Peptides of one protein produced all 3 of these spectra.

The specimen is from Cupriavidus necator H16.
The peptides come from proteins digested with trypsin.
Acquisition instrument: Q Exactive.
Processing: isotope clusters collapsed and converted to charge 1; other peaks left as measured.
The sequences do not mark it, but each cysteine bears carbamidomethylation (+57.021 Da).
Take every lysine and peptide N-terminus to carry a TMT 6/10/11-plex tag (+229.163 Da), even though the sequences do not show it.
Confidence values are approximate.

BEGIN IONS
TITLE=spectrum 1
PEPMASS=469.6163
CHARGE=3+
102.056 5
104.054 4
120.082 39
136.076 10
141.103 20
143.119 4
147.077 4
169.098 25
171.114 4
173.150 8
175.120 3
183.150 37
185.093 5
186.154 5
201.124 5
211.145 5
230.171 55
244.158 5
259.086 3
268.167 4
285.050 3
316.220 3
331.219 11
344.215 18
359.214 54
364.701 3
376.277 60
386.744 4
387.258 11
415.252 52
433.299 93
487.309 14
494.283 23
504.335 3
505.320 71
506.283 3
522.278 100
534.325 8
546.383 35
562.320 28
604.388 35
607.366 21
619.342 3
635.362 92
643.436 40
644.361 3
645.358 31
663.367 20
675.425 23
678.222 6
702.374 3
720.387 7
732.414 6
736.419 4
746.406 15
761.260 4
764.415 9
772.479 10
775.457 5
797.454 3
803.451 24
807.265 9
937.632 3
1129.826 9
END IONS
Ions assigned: 522.278 [b(2)] | 635.362 [b(3)] | 505.320 [y(2)] | 376.277 [y(1)] | 230.171 [intact tag] | 359.214 [b(1)] | 183.150 [internal IP-CO] | 604.388 [y(3)] | 169.098 [internal PA] | 803.451 [b(5)] | 494.283 [a(2)] | 675.425 [y(4)] | 607.366 [a(3)] | 141.103 [internal PA-CO] | 487.309 [y(2)-H2O] | 331.219 [a(1)] | 772.479 [y(5)] | 136.076 [imm(Y)] | 732.414 [b(4)] | 211.145 [internal IP] | 775.457 [a(5)] | 244.158 [y(2)-H2O++] | 102.056 [imm(E)] | 268.167 [internal PAV] | 171.114 [internal AV] | 143.119 [internal AV-CO] | 386.744 [y(5)++]
Candidates, best first: {"EYIPAVEK": "almost certain"}

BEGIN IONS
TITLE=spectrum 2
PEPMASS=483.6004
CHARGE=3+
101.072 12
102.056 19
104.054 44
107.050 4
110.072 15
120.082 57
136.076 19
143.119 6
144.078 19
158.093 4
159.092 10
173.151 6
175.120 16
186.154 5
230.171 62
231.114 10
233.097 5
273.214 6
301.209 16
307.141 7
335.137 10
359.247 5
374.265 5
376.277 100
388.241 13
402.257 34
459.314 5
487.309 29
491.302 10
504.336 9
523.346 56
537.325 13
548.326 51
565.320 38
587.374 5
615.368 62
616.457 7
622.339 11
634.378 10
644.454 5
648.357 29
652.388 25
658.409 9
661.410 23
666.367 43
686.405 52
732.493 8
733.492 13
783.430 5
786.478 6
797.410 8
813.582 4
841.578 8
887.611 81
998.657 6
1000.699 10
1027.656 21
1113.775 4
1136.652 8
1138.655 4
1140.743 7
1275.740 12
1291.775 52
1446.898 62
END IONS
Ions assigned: 376.277 [y(1)] | 230.171 [intact tag] | 120.082 [imm(F)] | 523.346 [y(2)] | 104.054 [imm(M)] | 666.367 [b(4)] | 565.320 [b(3)] | 402.257 [b(2)] | 648.357 [b(4)-H2O] | 652.388 [y(3)] | 102.056 [imm(E)] | 136.076 [imm(Y)] | 301.209 [b(1)] | 537.325 [a(3)] | 634.378 [y(3)-H2O] | 797.410 [b(5)] | 273.214 [a(1)] | 374.265 [a(2)] | 783.430 [y(4)] | 359.247 [y(1)-NH3]
Candidates, best first: {"ATYTMEFK": "almost certain"}

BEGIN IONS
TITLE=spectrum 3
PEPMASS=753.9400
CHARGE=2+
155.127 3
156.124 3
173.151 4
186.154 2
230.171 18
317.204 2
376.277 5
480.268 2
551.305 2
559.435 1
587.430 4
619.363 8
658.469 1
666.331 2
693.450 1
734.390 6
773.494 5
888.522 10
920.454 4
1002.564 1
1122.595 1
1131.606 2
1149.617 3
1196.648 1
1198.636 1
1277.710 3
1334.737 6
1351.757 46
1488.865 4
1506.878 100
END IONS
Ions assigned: 1506.878 [p] | 230.171 [intact tag] | 888.522 [b(4)] | 619.363 [y(3)] | 734.390 [y(4)] | 773.494 [b(3)] | 376.277 [y(1)] | 587.430 [b(1)] | 920.454 [y(6)] | 1131.606 [b(6)] | 559.435 [a(1)] | 658.469 [b(2)] | 1002.564 [b(5)]
Candidates, best first: {"KADDNEK": "almost certain"}

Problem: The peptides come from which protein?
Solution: Elongation factor G (fusA, Q0K611).

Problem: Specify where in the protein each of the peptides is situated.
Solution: KADDNEK (310-316), EYIPAVEK (545-552), ATYTMEFK (676-683).

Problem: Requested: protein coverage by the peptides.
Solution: The peptides cover 23 of the 702 residues, i.e. 3%.